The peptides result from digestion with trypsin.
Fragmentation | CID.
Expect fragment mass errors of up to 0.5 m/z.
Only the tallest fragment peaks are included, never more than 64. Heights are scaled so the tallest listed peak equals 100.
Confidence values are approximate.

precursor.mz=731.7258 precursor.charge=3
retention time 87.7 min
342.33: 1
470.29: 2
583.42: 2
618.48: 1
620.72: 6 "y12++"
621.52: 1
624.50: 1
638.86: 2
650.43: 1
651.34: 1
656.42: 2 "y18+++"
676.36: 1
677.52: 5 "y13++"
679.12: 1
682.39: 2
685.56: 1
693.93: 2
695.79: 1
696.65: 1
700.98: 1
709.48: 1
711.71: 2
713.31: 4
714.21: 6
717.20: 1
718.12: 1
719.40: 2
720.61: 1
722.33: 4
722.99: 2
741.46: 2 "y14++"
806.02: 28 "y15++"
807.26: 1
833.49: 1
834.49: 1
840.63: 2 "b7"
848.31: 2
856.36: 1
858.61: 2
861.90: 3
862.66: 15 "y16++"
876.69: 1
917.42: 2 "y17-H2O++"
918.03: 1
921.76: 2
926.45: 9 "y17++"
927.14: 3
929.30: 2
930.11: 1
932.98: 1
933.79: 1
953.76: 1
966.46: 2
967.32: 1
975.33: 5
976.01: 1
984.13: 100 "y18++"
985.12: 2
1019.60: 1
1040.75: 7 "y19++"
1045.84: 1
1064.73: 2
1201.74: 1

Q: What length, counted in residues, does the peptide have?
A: Length: 20 residues.

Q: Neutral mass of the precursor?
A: 2192.156 Da = 3 × (m/z − 1.00728).

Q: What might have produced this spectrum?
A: IIDQLEQLGYVSSANGSK(+8.01)PR(+10.01) (0.99)

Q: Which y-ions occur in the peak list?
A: y12, y13, y14, y15, y16, y17, y18 and y19.

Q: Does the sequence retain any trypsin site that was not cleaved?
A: No.

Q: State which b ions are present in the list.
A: b7.